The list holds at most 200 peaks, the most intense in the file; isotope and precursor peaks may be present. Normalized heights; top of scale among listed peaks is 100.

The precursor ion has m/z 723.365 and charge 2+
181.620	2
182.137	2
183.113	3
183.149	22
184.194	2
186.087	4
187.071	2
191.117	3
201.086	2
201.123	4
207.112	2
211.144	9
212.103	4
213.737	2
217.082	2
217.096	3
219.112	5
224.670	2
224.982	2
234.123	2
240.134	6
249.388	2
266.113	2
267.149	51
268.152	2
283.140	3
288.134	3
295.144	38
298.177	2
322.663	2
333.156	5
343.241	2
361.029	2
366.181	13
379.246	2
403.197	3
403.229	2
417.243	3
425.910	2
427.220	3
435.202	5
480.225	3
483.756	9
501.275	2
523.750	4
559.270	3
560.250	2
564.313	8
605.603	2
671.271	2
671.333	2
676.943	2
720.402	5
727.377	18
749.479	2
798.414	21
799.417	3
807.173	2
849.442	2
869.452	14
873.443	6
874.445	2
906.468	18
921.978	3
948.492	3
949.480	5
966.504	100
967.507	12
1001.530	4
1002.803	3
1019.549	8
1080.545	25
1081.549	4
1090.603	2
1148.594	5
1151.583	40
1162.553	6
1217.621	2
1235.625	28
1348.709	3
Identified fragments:
mz,ion
966.50,y8
267.15,a2
1151.58,y10
295.14,b2
1080.55,y9
798.41,y6
727.38,y5
869.45,y7
366.18,b3
967.51,y8 iso1
483.76,y8^2+
564.31,y4
240.13,internal-PAA
949.48,y8-NH3
219.11,internal-FA
333.16,internal-FAN
1081.55,y9 iso1
212.10,internal-NP
186.09,internal-AN
283.14,internal-ANP
480.23,b4
799.42,y6 iso1
191.12,internal-FA-CO
948.49,y8-H2O
403.20,internal-PAAY
417.24,y3
559.27,b5-H2O
268.15,a2 iso1
560.25,b5-NH3
Suggested sequence: FFANPAAYFLER [firm]
Chemical formula: C71H96N16O17
Intensity explained: 66%
Cleavages seen: 8 of 11
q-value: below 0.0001
Protein match: RecBCD enzyme subunit RecC (recC, Q8KDI2)
Residues: 792-803
Stretches of unproven order: L10-R12

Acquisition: Organism(s): Chlorobaculum tepidum TLS. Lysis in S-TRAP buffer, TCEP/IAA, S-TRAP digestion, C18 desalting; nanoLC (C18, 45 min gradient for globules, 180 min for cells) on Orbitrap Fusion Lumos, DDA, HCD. Experimental condition: material: whole cell lysate; time: 40 hours post incubation. For digestion, trypsin was used. Acquired with HCD fragmentation.